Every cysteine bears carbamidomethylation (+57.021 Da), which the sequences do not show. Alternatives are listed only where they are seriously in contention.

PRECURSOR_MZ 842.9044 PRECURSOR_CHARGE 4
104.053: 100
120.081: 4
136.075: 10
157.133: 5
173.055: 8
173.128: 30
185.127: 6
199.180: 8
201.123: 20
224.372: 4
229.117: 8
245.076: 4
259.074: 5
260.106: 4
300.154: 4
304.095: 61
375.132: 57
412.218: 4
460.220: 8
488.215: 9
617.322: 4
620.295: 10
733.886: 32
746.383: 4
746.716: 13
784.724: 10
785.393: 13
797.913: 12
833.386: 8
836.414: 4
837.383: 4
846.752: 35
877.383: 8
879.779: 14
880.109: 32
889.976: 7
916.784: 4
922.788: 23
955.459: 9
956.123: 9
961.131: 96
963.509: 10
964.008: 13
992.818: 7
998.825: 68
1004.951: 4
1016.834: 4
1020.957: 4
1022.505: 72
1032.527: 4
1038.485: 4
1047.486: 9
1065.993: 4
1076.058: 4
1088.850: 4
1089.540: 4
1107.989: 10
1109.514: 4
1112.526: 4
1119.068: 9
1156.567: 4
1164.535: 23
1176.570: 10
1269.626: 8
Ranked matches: {"DGMALDEVWDSSHFALQPGRAEDGPGASLALR": 0.90}
Mods: none; Share of listed intensity explained: 77%; Backbone bonds with an ion: 13 of 31; Source protein: Obscurin-like protein 1 (OBSL1, O75147); Location: 164-195; Measured neutral mass: 3367.588 Da
Annotated peaks:
104.053: 100 imm(M)
120.081: 4 imm(F)
136.075: 10 none
157.133: 5 internal-AL-CO
173.055: 8 b2
173.128: 30 internal-SL-CO
185.127: 6 internal-AL
199.180: 8 none
201.123: 20 internal-SL
224.372: 4 none
229.117: 8 internal-LD
245.076: 4 internal-DE
259.074: 5 none
260.106: 4 internal-GMA
300.154: 4 internal-ALD
304.095: 61 b3
375.132: 57 b4
412.218: 4 none
460.220: 8 a5
488.215: 9 b5
617.322: 4 none
620.295: 10 none
733.886: 32 y15++
746.383: 4 y22+++
746.716: 13 none
784.724: 10 y23+++
785.393: 13 none
797.913: 12 y16++
833.386: 8 none
836.414: 4 none
837.383: 4 none
846.752: 35 y24+++
877.383: 8 none
879.779: 14 y25+++
880.109: 32 y25+++ isotope
889.976: 7 y18++
916.784: 4 none
922.788: 23 y26+++
955.459: 9 none
956.123: 9 none
961.131: 96 y27+++
963.509: 10 y19++
964.008: 13 y19++ isotope
992.818: 7 none
998.825: 68 y28+++
1004.951: 4 none
1016.834: 4 none
1020.957: 4 none
1022.505: 72 y29+++
1032.527: 4 none
1038.485: 4 none
1047.486: 9 none
1065.993: 4 none
1076.058: 4 none
1088.850: 4 none
1089.540: 4 none
1107.989: 10 none
1109.514: 4 none
1112.526: 4 none
1119.068: 9 y22++
1156.567: 4 none
1164.535: 23 none
1176.570: 10 none
1269.626: 8 y24++

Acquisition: The origin of the sample is Homo sapiens. The sample: material: cells; strain: 143B.TK- and its rho0 derivative (mixed); method: SILAC labelling, Q Exactive; silac mix: rho0 cells versus parental 143B.TK- cells; fraction: pH 4. The digestion used trypsin. Dissociation method: HCD.